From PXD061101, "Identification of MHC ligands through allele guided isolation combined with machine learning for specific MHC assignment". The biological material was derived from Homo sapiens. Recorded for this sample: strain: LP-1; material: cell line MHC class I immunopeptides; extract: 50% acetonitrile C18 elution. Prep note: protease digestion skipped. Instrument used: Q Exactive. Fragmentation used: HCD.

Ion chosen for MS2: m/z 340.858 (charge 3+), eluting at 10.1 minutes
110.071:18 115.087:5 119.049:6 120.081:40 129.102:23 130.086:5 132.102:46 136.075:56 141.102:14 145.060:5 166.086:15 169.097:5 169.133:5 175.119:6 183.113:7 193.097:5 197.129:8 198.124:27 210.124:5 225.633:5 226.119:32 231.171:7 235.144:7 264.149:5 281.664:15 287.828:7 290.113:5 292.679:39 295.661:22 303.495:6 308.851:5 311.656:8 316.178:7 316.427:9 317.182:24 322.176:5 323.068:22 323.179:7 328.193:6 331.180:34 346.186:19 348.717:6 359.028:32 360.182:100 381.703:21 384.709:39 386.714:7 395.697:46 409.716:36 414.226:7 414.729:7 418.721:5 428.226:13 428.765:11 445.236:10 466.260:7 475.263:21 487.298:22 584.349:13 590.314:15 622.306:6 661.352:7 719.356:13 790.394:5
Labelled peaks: {"132.10": "y1", "231.17": "y2", "475.26": "y8^2+", "169.10": "b2", "661.35": "b6", "331.18": "b6^2+", "790.39": "b7", "395.70": "b7^2+", "445.24": "b8^2+", "466.26": "y8-H2O^2+", "322.18": "b6-H2O^2+", "141.10": "a2", "590.31": "int PQRAH", "719.36": "int PQRAHE", "110.07": "imm(H)"}
Proposed sequence: APQRAHEVL [0.95]
Modifications: none
Chemical formula: C44H73N15O13
Theoretical neutral mass: 1019.5512 Da
Matched intensity: 24%
Backbone bonds with an ion: 5 of 8
From protein: F-box only protein 28 (FBXO28, Q9NVF7)
Residues: 189-197
Species: Homo sapiens
Order not shown by the fragments: Q3-H6